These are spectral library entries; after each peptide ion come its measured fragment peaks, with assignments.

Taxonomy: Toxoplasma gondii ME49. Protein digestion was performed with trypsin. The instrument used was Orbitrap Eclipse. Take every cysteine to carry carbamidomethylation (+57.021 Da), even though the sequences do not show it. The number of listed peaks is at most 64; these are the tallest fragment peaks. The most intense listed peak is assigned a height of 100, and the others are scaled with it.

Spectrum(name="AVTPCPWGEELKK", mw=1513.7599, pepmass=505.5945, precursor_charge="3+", m_z=[115.086, 120.080, 129.101, 130.064, 130.085, 133.042, 136.075, 143.117, 147.112, 159.091, 171.112, 175.118, 178.086, 187.071, 199.108, 199.179, 201.123, 204.134, 215.138, 223.107, 230.095, 245.129, 251.102, 258.090, 272.160, 274.188, 275.207, 290.113, 308.123, 316.113, 317.218, 341.217, 359.138, 379.196, 383.690, 388.289, 404.250, 415.210, 458.309, 491.281, 493.769, 503.265, 511.232, 517.336, 564.775, 573.785, 584.372, 599.243, 604.364, 622.310, 646.378, 672.832, 681.428, 684.338, 703.401, 712.329, 719.392, 760.455, 783.383, 840.421, 847.486, 889.478, 986.529, 1146.557], relInt=[10, 19, 27, 5, 9, 18, 62, 65, 17, 10, 40, 10, 6, 5, 6, 7, 7, 5, 6, 26, 22, 6, 10, 29, 7, 6, 10, 7, 6, 7, 8, 7, 5, 10, 9, 7, 6, 7, 6, 16, 23, 6, 5, 9, 7, 28, 7, 8, 28, 27, 6, 21, 17, 6, 35, 11, 15, 42, 9, 8, 37, 20, 100, 17], ion=["", "", "y1-H2O", "", "y1-NH3", "C(cam) immonium", "", "a2", "y1", "W immonium", "b2", "", "", "GE internal", "TP internal", "", "VT internal", "", "", "", "PC-CO internal", "", "", "PC internal", "b3", "", "y2", "", "", "GEE internal", "", "", "TPC internal", "", "", "y3", "", "y10 3+", "", "", "y8 2+", "", "b5-H2O", "y4", "y9-H2O 2+", "y9 2+", "", "PWGEE internal", "", "y10 2+", "y5", "y11 2+", "", "", "y6", "PWGEEL internal", "", "", "", "", "", "y7", "y8", "y9"])
Confidence in the match: 0.99

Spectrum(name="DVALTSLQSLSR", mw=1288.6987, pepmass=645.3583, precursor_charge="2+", m_z=[110.071, 120.080, 129.102, 130.086, 136.076, 142.086, 147.113, 157.133, 171.113, 173.129, 175.119, 181.522, 185.128, 187.108, 199.107, 201.123, 212.103, 215.102, 215.140, 218.149, 243.133, 244.166, 245.128, 246.181, 262.150, 286.140, 286.175, 299.134, 331.135, 346.177, 399.228, 428.179, 434.227, 462.269, 467.123, 471.218, 482.189, 493.778, 499.216, 529.308, 548.267, 590.325, 594.838, 627.311, 628.302, 636.351, 701.457, 703.412, 735.371, 790.443, 816.482, 847.471, 891.492, 913.430, 927.511, 931.438, 944.540, 969.514, 975.506, 1004.575, 1057.587, 1075.612, 1091.612, 1159.561], relInt=[4, 19, 16, 3, 11, 3, 11, 7, 9, 3, 10, 10, 5, 35, 8, 4, 8, 47, 8, 6, 6, 7, 7, 7, 5, 44, 4, 10, 3, 4, 5, 12, 12, 14, 4, 5, 3, 3, 7, 5, 7, 17, 7, 6, 6, 7, 8, 19, 4, 50, 21, 4, 100, 7, 8, 5, 8, 6, 4, 39, 5, 38, 11, 5], ion=["", "", "", "", "", "", "", "AL-CO internal", "VA internal", "SL-CO internal", "y1", "", "AL internal", "a2", "", "SL internal", "", "b2", "LT internal", "", "", "", "y2-NH3", "", "y2", "b3", "ALT internal", "", "", "", "b4", "", "", "y4", "", "", "", "", "", "y10-H2O 2+", "", "y5", "", "", "", "prec-H2O 2+", "", "y6", "", "y7", "", "", "y8", "", "", "", "", "", "", "y9", "y10-H2O", "y10", "", ""])
Confidence in the match: 0.99